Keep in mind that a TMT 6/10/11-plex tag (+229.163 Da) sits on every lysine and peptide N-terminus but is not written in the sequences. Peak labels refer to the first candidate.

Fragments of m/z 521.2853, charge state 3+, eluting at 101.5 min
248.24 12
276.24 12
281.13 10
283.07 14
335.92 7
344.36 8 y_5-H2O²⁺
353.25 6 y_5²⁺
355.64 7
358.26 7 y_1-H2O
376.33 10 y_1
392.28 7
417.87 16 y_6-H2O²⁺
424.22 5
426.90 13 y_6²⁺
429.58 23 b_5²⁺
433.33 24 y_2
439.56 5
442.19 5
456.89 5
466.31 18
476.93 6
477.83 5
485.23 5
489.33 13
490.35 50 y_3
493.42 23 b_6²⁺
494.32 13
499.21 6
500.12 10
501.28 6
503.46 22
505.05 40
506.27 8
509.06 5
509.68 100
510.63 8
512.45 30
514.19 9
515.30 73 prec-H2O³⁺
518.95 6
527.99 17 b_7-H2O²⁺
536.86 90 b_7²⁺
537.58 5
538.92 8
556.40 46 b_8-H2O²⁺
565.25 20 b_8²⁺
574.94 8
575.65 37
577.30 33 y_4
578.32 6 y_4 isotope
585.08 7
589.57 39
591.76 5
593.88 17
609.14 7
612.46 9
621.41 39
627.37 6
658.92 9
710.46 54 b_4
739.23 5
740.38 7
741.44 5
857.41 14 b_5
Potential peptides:
* M(ox)YAVFQSGGK (confidence 0.99)
Chemical formula: C65[13C]8H114N14[15N]2O19S
Error: -2.3 ppm
Bond coverage: 6 of 9
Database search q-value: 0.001
Order taken from the database: M1-V4

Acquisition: Protease used: trypsin. Spectra from Orbitrap Fusion Lumos, fragmentation method CID. Expect fragment mass errors of up to 0.5 m/z.